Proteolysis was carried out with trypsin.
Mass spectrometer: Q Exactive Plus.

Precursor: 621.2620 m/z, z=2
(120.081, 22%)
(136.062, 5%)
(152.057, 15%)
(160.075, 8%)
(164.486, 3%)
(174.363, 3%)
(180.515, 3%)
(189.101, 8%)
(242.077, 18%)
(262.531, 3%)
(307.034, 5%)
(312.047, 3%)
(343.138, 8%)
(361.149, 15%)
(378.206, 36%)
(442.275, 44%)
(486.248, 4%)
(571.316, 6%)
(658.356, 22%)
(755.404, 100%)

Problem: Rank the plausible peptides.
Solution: {"DGS[Phospho]FPSEPGLR": "99%"}

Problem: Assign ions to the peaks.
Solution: y4 (442.275), y5 (571.316), y6 (658.356), y7 (755.404), y7++ (378.206), y9-H3PO4++ (486.248), b3-H3PO4 (242.077), immonium F (120.081)